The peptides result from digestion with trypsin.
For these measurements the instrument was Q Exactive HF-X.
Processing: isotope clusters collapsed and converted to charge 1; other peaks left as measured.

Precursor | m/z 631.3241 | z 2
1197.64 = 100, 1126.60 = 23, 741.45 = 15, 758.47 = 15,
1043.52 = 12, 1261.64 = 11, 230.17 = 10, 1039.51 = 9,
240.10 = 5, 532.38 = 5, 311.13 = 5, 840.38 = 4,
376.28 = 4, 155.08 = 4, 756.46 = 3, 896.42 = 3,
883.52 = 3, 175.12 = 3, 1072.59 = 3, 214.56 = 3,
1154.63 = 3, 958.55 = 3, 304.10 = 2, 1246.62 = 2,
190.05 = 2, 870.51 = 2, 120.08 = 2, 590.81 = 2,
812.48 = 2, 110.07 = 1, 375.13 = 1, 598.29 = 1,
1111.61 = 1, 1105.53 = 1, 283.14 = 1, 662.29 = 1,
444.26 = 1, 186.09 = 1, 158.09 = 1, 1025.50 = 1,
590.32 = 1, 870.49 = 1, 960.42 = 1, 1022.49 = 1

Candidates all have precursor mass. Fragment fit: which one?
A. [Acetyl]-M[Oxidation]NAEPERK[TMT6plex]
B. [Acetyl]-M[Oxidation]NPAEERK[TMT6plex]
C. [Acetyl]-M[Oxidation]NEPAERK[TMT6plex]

The answer is A. Matched ions (b and y): 9 for A, 6 for B and 6 for C.

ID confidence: near certain
Explained peaks: y1 at 376.28, y2 at 532.38, y4 at 758.47, y5++ at 444.26, y6 at 958.55, y7 at 1072.59, b1 at 190.05, b2 at 304.10, b3 at 375.13, y4-NH3 at 741.45, y5-NH3 at 870.49, b2-CH4SO at 240.10, b3-CH4SO at 311.13, prec at 1261.64, whole tag at 230.17